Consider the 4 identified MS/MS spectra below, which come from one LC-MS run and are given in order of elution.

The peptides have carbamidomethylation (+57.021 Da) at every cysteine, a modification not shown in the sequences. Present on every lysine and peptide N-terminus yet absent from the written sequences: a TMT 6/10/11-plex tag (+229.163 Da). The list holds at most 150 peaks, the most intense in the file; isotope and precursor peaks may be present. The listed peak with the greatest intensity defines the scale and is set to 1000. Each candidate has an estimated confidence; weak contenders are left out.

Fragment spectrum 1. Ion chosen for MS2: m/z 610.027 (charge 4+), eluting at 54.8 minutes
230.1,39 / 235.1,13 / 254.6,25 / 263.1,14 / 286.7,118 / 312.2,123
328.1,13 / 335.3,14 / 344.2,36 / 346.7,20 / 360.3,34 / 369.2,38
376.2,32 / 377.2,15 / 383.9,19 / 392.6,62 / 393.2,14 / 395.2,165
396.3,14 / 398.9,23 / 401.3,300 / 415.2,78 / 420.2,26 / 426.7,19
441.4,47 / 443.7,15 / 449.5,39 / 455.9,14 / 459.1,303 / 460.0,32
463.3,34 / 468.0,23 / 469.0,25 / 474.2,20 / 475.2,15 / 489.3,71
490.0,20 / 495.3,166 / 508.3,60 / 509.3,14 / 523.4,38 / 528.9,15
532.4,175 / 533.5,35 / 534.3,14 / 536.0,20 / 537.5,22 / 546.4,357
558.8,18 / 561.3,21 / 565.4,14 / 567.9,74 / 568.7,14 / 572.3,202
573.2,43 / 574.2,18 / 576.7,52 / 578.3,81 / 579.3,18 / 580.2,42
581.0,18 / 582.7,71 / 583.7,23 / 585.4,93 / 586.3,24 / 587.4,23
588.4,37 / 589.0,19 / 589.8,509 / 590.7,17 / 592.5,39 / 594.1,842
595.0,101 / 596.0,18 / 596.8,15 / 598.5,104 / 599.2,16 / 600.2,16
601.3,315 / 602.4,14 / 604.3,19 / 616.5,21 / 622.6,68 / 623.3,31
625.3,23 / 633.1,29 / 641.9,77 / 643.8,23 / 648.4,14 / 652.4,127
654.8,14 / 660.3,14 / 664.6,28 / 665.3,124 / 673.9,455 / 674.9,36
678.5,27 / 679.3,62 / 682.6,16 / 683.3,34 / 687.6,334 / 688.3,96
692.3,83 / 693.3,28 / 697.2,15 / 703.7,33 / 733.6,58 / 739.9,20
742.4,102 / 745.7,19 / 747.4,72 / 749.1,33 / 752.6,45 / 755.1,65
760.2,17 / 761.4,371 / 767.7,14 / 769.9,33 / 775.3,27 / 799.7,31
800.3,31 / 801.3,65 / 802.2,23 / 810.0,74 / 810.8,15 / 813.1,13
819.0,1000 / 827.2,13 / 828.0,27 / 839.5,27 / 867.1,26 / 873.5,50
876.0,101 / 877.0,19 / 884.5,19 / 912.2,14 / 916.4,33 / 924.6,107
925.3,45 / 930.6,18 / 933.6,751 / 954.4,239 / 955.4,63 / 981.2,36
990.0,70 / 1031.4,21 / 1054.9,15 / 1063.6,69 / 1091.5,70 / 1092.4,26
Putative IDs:
1. GQYNFDHPDAFDNDLM(ox)HR, confident
Protein: Uridine-cytidine kinase 1 (UCK1, Q9HA47)
Organism: Homo sapiens
Peak identities: 819.0 b12++, 933.6 b14++, 673.9 y11++, 761.4 b11++, 546.4 b7++, 687.6 b10++, 459.1 y3, 401.3 y6++, 954.4 b6, 572.3 y4, 532.4 y8++, 495.3 y12+++, 652.4 b9++, 312.2 y2, 286.7 y4++, 924.6 b14-H2O++, 742.4 y12++, 876.0 b13++, 692.3 b4, 578.3 b3, 415.2 b2, 1091.5 b7, 801.3 y6, 955.4 b6 M+1, 573.2 y4 M+1, 916.4 y7, 460.0 y3 M+1, 693.3 b4 M+1, 839.5 b5, 1092.4 b7 M+1, 802.2 y6 M+1, 625.3 y10++, 579.3 b3 M+1

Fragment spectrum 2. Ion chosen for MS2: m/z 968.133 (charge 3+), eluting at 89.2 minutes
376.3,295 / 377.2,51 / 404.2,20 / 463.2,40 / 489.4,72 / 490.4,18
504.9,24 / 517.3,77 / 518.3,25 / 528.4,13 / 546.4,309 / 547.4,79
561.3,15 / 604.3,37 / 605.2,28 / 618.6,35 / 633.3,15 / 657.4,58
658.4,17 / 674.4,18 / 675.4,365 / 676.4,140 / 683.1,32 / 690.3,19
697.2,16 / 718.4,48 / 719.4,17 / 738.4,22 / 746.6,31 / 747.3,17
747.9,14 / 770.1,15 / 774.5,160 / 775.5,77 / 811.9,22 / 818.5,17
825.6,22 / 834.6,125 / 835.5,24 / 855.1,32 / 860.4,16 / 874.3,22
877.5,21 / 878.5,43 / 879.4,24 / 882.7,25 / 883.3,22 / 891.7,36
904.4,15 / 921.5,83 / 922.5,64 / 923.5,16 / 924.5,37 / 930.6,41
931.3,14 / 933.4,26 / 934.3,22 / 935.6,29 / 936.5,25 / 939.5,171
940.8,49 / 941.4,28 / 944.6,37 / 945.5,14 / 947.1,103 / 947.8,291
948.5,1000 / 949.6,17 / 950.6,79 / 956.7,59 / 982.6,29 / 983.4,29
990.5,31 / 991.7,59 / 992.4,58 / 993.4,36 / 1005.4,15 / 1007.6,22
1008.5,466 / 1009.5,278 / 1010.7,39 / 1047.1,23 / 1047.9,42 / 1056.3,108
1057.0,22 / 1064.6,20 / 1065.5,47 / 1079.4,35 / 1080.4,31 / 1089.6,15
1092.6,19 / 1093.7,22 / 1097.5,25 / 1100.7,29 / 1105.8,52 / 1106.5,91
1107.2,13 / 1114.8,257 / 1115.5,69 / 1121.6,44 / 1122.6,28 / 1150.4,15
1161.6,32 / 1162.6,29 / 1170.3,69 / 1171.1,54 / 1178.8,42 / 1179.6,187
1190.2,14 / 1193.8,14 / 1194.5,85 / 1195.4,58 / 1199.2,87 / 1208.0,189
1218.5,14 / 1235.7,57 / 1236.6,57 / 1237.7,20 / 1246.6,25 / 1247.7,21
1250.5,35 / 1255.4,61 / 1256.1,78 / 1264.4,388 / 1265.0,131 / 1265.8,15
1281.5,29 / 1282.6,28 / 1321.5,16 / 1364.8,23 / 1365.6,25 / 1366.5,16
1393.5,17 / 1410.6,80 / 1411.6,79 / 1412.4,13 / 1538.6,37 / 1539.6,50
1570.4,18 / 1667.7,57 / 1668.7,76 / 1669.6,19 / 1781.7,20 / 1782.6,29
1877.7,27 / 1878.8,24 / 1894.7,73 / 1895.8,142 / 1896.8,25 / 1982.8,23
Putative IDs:
1. SSLSNCNSDSEQENISM(ox)VEGLK, confident
Protein: SHC SH2 domain-binding protein 1 (SHCBP1, Q8NEM2)
Organism: Homo sapiens
Peak identities: 1008.5 y7, 1264.4 b21++, 675.4 y4, 546.4 y3, 376.3 y1, 947.8 b15++, 1009.5 y7 M+1, 1114.8 b18++, 1208.0 b20++, 774.5 y5, 676.4 y4 M+1, 834.6 b13++, 1056.3 b17-H2O++ or b17-NH3++, 947.1 y15-H2O++, 1194.5 b9, 921.5 y6, 1410.6 b11, 1411.6 b11 M+1, 547.4 y3 M+1, 775.5 y5 M+1, 517.3 b3, 992.4 b7, 657.4 y4-H2O, 1195.4 b9 M+1, 1667.7 b13, 1235.7 y9, 377.2 y1 M+1, 718.4 b5, 1121.6 y8, 878.5 b6, 1538.6 b12, 604.3 b4, 993.4 b7 M+1, 1079.4 b8, 855.1 y13++, 990.5 y7-H2O, 1281.5 b10, 1122.6 y8 M+1, 1282.6 b10 M+1, 518.3 b3 M+1, 879.4 b6 M+1, 1364.8 y10, 404.2 b2, 1781.7 b14, 658.4 y4-H2O M+1, 719.4 b5 M+1

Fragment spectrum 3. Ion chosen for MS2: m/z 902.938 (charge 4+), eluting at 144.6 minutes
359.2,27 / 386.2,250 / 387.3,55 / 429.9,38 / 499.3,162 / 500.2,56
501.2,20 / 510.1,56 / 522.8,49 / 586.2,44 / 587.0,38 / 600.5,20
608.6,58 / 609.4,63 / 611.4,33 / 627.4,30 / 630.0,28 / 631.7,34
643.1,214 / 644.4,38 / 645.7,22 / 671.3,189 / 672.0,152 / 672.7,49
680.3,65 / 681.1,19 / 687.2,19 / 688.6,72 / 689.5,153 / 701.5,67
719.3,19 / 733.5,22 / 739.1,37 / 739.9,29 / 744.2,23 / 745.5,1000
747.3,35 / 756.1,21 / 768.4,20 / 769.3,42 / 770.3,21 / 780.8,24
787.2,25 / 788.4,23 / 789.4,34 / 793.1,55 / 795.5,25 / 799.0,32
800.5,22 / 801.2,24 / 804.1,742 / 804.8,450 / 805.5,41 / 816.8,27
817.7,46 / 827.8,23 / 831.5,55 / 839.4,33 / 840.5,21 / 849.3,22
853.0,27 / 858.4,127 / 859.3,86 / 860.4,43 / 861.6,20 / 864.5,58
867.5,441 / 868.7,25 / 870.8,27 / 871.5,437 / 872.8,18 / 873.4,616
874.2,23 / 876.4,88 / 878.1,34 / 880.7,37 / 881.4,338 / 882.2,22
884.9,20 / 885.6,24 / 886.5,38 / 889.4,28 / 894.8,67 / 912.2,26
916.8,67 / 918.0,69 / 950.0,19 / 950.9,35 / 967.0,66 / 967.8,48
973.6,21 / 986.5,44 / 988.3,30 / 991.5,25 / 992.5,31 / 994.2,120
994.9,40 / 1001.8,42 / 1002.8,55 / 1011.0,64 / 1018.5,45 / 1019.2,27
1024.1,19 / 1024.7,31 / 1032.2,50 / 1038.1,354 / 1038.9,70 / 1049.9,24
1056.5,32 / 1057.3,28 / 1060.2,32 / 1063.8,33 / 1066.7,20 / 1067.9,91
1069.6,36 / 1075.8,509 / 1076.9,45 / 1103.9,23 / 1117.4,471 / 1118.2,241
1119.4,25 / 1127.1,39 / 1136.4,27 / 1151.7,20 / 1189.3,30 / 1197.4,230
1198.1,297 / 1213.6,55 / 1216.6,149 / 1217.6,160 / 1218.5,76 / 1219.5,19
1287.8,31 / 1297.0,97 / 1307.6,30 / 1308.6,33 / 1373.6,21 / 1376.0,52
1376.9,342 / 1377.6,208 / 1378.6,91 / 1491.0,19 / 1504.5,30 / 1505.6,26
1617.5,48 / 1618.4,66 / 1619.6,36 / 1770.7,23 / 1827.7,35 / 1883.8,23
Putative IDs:
1. AGMAAHFQQLGPPAPGATSNVCPTCPMMLPNR, confident
Protein: Zinc finger protein 687 (ZNF687, Q8N1G0)
Organism: Homo sapiens
Peak identities: 804.1 b14++, 1117.4 b21++, 881.4 b16++, 386.2 y3, 1197.4 b22++, 643.1 b10++, 671.3 b11++, 499.3 y4, 1216.6 y10, 858.4 y7, 1067.9 b20++, 859.3 y7 M+1, 967.0 b18++, 500.2 y4 M+1, 387.3 y3 M+1, 1018.5 y8, 1119.4 y9, 768.4 b6

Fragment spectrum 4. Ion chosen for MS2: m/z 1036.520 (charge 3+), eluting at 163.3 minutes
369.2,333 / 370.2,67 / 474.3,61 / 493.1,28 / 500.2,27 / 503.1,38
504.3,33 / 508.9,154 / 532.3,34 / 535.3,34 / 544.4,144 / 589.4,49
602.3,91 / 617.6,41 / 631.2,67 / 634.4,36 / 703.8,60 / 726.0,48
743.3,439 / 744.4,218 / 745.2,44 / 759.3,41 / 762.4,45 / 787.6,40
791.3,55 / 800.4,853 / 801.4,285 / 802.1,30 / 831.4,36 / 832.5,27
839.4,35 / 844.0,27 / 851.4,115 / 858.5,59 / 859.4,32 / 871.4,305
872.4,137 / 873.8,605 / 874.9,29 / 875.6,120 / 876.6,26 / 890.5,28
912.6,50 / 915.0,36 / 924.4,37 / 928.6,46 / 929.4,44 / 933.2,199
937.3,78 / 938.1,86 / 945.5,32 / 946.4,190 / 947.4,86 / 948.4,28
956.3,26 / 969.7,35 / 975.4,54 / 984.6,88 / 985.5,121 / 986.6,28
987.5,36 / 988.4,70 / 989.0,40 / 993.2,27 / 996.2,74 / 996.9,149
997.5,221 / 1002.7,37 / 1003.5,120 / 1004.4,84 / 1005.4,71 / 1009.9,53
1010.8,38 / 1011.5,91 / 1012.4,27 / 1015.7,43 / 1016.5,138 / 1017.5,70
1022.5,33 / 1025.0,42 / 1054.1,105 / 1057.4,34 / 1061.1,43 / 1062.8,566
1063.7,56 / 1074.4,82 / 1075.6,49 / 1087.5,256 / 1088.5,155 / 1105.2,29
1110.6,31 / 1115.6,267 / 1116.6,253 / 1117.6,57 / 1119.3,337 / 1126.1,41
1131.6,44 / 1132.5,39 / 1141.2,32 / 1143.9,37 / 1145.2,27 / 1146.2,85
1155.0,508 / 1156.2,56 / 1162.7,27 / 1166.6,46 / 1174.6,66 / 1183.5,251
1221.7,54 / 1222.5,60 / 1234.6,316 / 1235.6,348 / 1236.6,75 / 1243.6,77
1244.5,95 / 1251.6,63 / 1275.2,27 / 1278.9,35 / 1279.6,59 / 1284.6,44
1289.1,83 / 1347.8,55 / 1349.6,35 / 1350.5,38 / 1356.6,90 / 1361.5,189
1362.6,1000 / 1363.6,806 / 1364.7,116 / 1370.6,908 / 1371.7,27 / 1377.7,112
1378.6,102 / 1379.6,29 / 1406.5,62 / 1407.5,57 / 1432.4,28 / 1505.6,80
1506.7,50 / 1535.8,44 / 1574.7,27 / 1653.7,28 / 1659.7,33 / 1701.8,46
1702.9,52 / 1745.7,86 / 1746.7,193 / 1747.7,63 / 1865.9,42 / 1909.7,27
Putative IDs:
1. MLQTQNAAFQPNQYQMLAGPGGYPPR, confident
Protein: 5'-3' exoribonuclease 2 (XRN2, Q9H0D6)
Organism: Homo sapiens
Peak identities: 1362.6 b10, 1370.6 b23++, 800.4 y8, 1363.6 b10 M+1, 873.8 y16++, 1062.8 b16++, 1155.0 b18++, 743.3 y7, 1119.3 b17++, 369.2 y3, 1234.6 b9, 871.4 y9, 801.4 y8 M+1, 1115.6 y11, 1087.5 b8, 1183.5 b19++, 744.4 y7 M+1, 933.2 b14++, 1088.5 b8 M+1, 508.9 b7++, 996.9 b15++, 544.4 b8++, 1016.5 b7, 872.4 y9 M+1, 851.4 b13++, 1244.5 y23-H2O++, 1011.5 y18++, 602.3 b3, 984.6 y10, 1745.7 y16, 1289.1 b22++, 1243.6 y12, 1017.5 b7 M+1, 370.2 y3 M+1, 474.3 b2, 703.8 y13++, 1702.9 b13 M+1, 589.4 y5, 1701.8 b13, 831.4 b5, 532.3 y4, 945.5 b6

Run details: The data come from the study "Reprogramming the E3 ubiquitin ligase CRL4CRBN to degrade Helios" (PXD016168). Material from Homo sapiens was analysed. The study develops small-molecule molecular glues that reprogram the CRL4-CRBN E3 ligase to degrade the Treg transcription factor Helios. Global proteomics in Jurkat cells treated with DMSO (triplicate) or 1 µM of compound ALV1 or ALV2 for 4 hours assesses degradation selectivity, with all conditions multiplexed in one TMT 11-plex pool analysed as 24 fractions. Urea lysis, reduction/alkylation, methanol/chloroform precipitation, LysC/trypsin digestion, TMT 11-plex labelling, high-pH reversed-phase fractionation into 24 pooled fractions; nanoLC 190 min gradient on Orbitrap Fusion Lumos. Sample conditions: run type: fraction series; strain: Jurkat; material: cells; health: T-cell acute lymphoblastic leukemia cell line; time: 4 hours; tmt channels: vehicle (DMSO) x3, ALV1 1 µM, ALV2 1 µM; fraction: 5. The proteins underwent trypsin digestion. MS/MS on Orbitrap Fusion Lumos, fragmentation by CID. MS2 resolution: low (0.5 m/z tolerance).